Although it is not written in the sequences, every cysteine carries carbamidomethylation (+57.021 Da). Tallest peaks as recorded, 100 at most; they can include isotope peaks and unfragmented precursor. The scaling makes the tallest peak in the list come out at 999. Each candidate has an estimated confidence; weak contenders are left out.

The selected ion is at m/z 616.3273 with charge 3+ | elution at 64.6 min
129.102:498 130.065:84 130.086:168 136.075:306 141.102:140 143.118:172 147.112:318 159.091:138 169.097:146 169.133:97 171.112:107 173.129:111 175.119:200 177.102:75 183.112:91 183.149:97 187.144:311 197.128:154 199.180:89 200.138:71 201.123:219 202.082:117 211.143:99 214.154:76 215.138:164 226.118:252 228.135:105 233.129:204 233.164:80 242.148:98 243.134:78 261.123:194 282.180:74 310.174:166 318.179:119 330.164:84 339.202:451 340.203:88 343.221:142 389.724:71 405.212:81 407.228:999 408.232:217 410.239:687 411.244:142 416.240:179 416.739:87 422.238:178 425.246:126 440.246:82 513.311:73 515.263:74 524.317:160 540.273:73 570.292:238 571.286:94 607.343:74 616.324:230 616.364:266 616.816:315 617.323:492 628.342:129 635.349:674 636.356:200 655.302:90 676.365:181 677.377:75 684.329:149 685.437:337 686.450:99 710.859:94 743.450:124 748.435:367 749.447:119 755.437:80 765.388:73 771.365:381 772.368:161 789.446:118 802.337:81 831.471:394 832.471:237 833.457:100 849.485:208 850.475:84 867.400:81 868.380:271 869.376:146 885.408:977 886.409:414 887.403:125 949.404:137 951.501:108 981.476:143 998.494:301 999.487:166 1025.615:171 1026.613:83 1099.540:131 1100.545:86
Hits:
  APLQPQLTLNSNYPYK 99%
Formula: C85H131N21O25
Calculated mass: 1845.9625 Da
Precursor mass error: -1.3 ppm
Backbone bonds with an ion: 13 of 15
Marked peaks: 129.10 = y1-H2O; 130.09 = y1-NH3; 136.08 = imm(Y); 141.10 = a2; 147.11 = y1; 169.10 = b2; 183.15 = int. PL-CO; 187.14 = int. LT-CO; 197.13 = int. LT-H2O; 200.14 = int. LN-CO; 202.08 = int. NS; 211.14 = int. PL; 214.15 = int. LQ-CO; 215.14 = int. LT; 226.12 = int. QP; 228.14 = int. LN; 233.13 = int. YP-CO; 242.15 = int. LQ; 261.12 = int. YP; 282.18 = b3; 310.17 = y2; 339.20 = int. PLQ; 340.20 = int. PLQ 13C; 407.23 = y3; 408.23 = y3 13C; 410.24 = b4; 411.24 = b4 13C; 440.25 = int. PQLT; 570.29 = y4; 616.32 = parent+++; 635.35 = b6; 636.36 = b6 13C; 684.33 = y5; 710.86 = y12-NH3++; 748.44 = b7; 771.37 = y6; 772.37 = y6 13C; 831.47 = b8-H2O; 832.47 = b8-H2O 13C; 849.49 = b8; 867.40 = y7-H2O; 868.38 = y7-NH3; 869.38 = y7-NH3 13C; 885.41 = y7; 886.41 = y7 13C; 998.49 = y8; 1099.54 = y9; 1100.55 = y9 13C

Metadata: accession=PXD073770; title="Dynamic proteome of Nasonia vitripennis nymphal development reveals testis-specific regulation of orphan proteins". The sample under study is from Nasonia vitripennis. The proteins underwent trypsin digestion. The instrument was Q Exactive HF.